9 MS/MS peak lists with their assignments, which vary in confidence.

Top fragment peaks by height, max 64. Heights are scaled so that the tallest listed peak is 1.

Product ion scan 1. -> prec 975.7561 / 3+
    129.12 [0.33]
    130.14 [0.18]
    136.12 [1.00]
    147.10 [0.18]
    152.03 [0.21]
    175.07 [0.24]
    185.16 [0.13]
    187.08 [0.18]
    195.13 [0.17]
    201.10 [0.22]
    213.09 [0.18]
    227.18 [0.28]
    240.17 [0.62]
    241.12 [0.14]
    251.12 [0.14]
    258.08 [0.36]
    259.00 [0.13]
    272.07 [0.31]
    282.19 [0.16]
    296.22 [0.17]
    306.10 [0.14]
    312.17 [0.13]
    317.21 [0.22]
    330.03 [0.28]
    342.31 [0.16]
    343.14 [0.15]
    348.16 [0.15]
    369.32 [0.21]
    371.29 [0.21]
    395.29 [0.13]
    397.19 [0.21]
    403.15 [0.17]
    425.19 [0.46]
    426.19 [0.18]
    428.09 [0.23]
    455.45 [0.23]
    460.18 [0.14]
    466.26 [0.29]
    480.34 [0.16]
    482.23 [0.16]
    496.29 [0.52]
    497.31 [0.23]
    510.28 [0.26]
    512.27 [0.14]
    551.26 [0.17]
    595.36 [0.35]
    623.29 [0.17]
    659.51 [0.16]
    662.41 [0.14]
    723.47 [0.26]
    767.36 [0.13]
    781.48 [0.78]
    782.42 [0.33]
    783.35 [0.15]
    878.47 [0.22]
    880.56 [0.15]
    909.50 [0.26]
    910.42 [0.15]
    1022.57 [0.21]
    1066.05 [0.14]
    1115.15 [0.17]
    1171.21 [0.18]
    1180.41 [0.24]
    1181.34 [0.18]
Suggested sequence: unknown

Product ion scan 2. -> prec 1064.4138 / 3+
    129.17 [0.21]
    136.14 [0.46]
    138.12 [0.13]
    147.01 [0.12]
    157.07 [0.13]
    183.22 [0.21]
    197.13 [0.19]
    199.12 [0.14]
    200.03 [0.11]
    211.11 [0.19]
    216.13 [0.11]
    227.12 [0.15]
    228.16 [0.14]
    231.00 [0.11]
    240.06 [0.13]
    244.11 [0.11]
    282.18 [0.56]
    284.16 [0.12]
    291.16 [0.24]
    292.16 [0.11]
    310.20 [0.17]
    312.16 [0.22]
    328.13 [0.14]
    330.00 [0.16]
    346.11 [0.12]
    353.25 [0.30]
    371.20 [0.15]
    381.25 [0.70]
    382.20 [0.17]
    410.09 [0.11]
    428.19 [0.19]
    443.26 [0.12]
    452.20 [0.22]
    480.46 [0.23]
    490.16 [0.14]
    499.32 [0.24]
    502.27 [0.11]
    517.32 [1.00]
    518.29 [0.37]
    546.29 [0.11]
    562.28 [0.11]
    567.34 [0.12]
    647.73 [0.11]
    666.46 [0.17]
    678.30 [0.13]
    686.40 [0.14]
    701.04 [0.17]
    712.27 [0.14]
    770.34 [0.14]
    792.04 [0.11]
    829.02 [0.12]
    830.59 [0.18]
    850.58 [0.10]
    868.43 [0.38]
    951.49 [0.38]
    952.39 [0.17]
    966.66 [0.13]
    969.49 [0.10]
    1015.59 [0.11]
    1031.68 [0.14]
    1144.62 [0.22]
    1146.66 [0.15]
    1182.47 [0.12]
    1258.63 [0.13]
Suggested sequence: VPIAVGESDFENLNT[Phospho]EDVS[Phospho]SES[Phospho]DPEGSK - 0.40; VPIAVGESDFENLNT[Phospho]EDVSS[Phospho]ES[Phospho]DPEGSK - 0.25; VPIAVGESDFENLNTEDVS[Phospho]S[Phospho]ES[Phospho]DPEGSK - 0.10; VPIAVGESDFENLNT[Phospho]EDVS[Phospho]S[Phospho]ESDPEGSK - 0.05; something else - 0.20
Interpreted peaks, assuming the first: 147.01 (y1), 197.13 (b2), 216.13 (y2-H2O), 282.18 (a3), 291.16 (y3), 310.20 (b3), 353.25 (a4), 381.25 (b4), 382.20 (b4 13C), 480.46 (b5), 517.32 (y5), 518.29 (y5 13C), 666.46 (b7), 868.43 (b9), 1015.59 (b10 or y17-H2O++), 1144.62 (b11), 1182.47 (y10), 1258.63 (b12)

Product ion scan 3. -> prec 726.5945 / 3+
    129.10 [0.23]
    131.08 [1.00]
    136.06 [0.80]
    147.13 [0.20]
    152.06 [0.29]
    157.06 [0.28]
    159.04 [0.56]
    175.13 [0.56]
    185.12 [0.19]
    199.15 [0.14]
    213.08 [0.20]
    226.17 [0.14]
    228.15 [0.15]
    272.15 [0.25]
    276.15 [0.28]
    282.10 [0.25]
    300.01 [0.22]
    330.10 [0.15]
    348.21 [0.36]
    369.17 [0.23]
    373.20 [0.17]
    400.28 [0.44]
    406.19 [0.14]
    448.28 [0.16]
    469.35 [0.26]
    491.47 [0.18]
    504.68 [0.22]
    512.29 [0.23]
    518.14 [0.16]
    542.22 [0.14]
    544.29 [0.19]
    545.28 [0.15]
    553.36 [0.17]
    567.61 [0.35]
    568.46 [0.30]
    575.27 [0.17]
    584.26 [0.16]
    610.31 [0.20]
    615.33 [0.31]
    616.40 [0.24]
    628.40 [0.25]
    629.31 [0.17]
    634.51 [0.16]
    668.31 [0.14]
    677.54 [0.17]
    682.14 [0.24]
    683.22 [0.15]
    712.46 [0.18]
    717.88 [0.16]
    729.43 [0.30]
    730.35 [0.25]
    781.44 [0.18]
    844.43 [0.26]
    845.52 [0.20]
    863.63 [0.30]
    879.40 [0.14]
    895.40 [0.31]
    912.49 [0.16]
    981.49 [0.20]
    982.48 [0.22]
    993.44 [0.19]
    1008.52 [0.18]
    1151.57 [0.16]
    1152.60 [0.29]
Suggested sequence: SASSDTS[Phospho]EELNS[Phospho]QDS[Phospho]PKR - 0.30; SAS[Phospho]SDTSEELNS[Phospho]QDS[Phospho]PKR - 0.25; SASSDT[Phospho]SEELNS[Phospho]QDS[Phospho]PKR - 0.25; SASS[Phospho]DTSEELNS[Phospho]QDS[Phospho]PKR - 0.20
Interpreted peaks, assuming the first: 131.08 (a2), 159.04 (b2), 175.13 (y1), 228.15 (b3-H2O), 400.28 (y3), 448.28 (b5), 469.35 (y4-H3PO4), 544.29 (b10++), 584.26 (y5-H3PO4), 712.46 (y6-H3PO4), 879.40 (y7-H3PO4), 993.44 (y8-H3PO4 or b17-H2O++)

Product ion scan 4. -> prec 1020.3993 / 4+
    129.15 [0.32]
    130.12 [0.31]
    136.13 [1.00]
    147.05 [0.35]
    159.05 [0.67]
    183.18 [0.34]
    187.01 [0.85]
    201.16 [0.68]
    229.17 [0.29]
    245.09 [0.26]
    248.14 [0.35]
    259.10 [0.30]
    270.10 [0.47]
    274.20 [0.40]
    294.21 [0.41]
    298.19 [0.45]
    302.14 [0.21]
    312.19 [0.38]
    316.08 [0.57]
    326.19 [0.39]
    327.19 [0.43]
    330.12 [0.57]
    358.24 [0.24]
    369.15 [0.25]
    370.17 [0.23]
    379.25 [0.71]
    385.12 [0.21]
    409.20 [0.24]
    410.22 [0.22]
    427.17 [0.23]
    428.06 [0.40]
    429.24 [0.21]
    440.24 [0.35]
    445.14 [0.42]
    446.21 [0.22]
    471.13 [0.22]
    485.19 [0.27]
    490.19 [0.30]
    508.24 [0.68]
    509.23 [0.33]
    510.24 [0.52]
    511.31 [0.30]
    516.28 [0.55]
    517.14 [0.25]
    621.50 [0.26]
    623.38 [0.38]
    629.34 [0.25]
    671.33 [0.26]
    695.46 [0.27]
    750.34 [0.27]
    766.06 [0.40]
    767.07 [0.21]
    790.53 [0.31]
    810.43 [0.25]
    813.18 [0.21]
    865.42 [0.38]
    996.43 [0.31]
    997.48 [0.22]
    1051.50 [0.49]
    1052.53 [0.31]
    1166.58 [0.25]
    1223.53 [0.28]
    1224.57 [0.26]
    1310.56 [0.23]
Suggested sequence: no peptide assigned

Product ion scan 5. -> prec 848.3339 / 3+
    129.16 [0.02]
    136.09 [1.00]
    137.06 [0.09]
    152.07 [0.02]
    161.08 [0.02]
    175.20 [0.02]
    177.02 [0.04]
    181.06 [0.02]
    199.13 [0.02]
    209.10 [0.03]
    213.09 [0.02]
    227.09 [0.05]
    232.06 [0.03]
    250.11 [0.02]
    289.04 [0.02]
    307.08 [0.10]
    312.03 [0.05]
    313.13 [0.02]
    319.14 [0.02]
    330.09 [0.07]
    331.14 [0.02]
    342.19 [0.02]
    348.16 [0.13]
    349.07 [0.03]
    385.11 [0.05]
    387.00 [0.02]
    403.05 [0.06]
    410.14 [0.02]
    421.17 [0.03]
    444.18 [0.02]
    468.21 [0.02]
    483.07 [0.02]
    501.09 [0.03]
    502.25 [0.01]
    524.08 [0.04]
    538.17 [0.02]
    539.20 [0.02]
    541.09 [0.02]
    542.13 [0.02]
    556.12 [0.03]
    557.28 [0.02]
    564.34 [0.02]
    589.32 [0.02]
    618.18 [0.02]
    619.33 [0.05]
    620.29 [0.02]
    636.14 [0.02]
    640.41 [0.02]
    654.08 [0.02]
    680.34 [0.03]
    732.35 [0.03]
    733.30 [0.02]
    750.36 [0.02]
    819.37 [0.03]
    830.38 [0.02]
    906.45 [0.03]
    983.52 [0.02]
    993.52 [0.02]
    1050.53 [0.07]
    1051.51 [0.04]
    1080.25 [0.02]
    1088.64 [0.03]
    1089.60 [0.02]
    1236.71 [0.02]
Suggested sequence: S[Phospho]T[Phospho]PESGESDKESVGSSSLGNEGSR - 0.65; ST[Phospho]PES[Phospho]GESDKESVGSSSLGNEGSR - 0.10; ST[Phospho]PESGES[Phospho]DKESVGSSSLGNEGSR - 0.05; S[Phospho]TPES[Phospho]GESDKESVGSSSLGNEGSR - 0.05
Interpreted peaks, assuming the first: 175.20 (y1), 348.16 (b3-H3PO4), 349.07 (b2), 619.33 (y6), 620.29 (y6 13C), 732.35 (y7), 733.30 (y7 13C), 750.36 (b7-H3PO4), 993.52 (y10), 1050.53 (y11), 1051.51 (y11 13C)

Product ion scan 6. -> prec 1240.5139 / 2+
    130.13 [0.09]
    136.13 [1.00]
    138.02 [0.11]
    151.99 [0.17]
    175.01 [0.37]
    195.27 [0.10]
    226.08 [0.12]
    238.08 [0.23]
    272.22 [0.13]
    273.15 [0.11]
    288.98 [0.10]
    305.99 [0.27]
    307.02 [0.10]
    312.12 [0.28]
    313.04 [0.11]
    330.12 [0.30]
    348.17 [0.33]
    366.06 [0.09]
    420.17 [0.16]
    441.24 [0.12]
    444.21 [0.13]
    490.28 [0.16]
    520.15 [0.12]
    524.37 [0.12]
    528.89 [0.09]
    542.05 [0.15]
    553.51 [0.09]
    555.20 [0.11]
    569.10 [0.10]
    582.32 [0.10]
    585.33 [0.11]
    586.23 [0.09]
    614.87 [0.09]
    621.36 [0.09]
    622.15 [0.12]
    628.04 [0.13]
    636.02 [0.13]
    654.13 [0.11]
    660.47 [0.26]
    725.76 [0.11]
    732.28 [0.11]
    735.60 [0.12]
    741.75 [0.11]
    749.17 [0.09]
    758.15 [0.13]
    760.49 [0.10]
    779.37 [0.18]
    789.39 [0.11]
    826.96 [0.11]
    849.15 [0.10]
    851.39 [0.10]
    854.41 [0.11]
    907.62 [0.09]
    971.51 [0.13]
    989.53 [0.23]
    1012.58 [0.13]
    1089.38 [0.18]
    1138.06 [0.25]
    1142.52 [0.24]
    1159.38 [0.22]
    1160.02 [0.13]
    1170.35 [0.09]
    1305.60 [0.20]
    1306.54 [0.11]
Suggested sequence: none found

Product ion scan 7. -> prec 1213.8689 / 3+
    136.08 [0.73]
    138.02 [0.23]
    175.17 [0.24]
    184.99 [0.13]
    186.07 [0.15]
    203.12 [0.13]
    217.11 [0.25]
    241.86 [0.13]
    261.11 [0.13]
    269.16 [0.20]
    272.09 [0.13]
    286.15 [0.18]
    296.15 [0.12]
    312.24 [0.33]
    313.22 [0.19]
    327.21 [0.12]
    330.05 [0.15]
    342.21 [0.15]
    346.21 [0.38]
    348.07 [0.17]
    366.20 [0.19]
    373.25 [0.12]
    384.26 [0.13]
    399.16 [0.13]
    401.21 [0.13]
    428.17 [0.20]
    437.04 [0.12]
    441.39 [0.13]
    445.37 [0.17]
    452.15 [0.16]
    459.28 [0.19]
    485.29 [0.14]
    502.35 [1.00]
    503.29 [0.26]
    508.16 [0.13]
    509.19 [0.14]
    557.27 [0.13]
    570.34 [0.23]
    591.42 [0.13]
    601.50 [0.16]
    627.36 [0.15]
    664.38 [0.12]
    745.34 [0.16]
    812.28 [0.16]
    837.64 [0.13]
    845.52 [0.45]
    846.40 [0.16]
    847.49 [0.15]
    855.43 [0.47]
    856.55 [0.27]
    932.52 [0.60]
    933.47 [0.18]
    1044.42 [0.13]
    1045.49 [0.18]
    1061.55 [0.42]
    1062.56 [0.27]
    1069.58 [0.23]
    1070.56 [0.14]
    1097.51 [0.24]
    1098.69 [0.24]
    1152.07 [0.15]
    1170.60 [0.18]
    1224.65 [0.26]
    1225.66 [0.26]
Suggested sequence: unidentified

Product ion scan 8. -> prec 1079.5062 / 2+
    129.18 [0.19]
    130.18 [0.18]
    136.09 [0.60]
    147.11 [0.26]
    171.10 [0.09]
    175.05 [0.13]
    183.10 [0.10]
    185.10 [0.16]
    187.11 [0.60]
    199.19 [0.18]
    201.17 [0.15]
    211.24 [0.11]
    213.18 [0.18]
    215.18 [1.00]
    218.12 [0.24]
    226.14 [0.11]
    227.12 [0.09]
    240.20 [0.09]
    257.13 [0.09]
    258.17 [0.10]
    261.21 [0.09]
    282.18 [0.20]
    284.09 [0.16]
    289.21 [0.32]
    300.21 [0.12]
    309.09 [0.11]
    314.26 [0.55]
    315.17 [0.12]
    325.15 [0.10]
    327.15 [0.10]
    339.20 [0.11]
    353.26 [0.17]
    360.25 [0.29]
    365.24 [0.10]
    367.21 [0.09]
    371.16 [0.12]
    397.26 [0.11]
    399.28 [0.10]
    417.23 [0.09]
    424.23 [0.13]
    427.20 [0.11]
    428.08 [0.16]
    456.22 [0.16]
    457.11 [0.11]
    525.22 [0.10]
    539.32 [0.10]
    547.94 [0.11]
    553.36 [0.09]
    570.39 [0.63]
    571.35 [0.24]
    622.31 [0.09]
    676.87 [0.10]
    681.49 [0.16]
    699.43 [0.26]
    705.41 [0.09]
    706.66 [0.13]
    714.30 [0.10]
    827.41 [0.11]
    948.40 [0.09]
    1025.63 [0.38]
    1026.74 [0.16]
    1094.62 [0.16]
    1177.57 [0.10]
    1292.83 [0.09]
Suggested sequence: TLVLSSS[Phospho]PTS[Phospho]PTQEPLAAAK - 0.45; TLVLS[Phospho]SSPTS[Phospho]PTQEPLAAAK - 0.20; TLVLSS[Phospho]SPTS[Phospho]PTQEPLAAAK - 0.15; TLVLS[Phospho]SS[Phospho]PTSPTQEPLAAAK - 0.05; something else - 0.15
Interpreted peaks, assuming the first: 129.18 (y1-H2O), 147.11 (y1), 187.11 (a2), 201.17 (y2-NH3), 215.18 (b2), 218.12 (y2), 289.21 (y3), 314.26 (b3), 360.25 (y4), 399.28 (a4), 427.20 (b4), 547.94 (y11-H3PO4++), 553.36 (y6-NH3), 570.39 (y6), 571.35 (y6 13C), 699.43 (y7), 827.41 (y8), 948.40 (b9-H2O), 1025.63 (y10), 1026.74 (y10 13C), 1094.62 (y11-H3PO4)

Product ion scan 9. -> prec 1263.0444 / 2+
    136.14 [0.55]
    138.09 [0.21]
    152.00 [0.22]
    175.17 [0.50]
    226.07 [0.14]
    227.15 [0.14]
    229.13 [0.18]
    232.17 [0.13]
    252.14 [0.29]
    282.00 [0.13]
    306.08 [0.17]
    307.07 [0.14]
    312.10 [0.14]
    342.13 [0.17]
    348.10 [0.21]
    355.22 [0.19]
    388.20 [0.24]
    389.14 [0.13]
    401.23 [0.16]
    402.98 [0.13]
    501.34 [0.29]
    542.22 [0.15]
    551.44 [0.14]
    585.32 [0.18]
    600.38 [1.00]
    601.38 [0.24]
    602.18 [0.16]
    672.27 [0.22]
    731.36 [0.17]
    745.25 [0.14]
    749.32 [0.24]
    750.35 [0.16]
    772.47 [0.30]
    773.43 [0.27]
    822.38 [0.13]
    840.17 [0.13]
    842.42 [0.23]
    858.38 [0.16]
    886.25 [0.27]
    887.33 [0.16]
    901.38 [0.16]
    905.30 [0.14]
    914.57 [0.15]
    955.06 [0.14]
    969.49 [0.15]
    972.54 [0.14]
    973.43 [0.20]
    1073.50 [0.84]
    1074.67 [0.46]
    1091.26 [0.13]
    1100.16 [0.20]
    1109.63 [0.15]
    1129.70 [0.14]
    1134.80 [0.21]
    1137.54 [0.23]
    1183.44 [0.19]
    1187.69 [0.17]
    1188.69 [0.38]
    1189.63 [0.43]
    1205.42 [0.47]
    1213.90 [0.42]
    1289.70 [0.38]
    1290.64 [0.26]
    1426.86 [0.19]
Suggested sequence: not identified

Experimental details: Organism of origin: Mus musculus. Spectra were acquired on Orbitrap Fusion Lumos. Expect fragment mass errors of up to 0.5 m/z.